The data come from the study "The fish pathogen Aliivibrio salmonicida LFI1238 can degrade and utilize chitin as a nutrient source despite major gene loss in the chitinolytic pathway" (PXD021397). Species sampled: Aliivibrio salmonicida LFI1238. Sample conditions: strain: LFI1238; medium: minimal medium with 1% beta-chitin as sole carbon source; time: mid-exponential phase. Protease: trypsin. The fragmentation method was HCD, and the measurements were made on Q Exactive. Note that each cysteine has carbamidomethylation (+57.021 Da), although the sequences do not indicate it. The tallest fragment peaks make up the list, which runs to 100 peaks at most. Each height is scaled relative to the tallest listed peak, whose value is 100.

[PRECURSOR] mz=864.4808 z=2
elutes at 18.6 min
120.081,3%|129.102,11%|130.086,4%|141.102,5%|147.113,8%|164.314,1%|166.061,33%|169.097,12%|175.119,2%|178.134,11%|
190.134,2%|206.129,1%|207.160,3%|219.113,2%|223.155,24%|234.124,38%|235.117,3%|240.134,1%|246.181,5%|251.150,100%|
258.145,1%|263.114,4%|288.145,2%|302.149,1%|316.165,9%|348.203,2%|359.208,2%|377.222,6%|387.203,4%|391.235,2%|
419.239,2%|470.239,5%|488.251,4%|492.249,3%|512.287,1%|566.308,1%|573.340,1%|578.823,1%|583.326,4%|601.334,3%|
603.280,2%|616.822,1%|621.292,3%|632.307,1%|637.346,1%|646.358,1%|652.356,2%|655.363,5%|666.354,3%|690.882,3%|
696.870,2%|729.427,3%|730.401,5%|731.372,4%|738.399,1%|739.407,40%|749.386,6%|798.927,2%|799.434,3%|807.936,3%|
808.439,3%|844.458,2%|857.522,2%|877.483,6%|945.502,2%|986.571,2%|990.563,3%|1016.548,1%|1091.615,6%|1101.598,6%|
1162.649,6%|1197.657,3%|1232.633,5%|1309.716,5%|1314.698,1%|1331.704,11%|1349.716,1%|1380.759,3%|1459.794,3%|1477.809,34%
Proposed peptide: LHPAFATLKKEDMVK (prob. 0.99)
Molecular formula: C79H130N20O21S
Calculated monoisotopic mass: 1726.9440 Da
Backbone bonds with an ion: 14 of 14
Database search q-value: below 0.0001
Measured neutral mass: 1726.947 Da
Order taken from the database: none
Explained peaks: 147.113 (y1), 246.181 (y2), 377.222 (y3), 492.249 (y4), 621.292 (y5), 749.386 (y6), 877.483 (y7), 990.563 (y8), 1091.615 (y9), 1162.649 (y10), 1309.716 (y11), 655.363 (y11^2), 1380.759 (y12), 690.882 (y12^2), 1477.809 (y13), 739.407 (y13^2), 807.936 (y14^2), 251.150 (b2), 348.203 (b3), 419.239 (b4), 566.308 (b5), 637.346 (b6), 738.399 (b7), 129.102 (y1-H2O), 130.086 (y1-NH3), 603.280 (y5-H2O), 731.372 (y6-H2O), 646.358 (y11-H2O^2), 1459.794 (y13-H2O), 730.401 (y13-H2O^2), 798.927 (y14-H2O^2), 223.155 (a2), 141.102 (int. PA-CO), 169.097 (int. PA), 219.113 (int. AF), 235.117 (int. HP), 240.134 (int. KE-H2O), 258.145 (int. KE), 316.165 (int. PAF), 387.203 (int. PAFA), 488.251 (int. PAFAT), 601.334 (int. PAFATL), 120.081 (immonium F), 799.434 (y14-H2O^2+i), 808.439 (y14^2+i)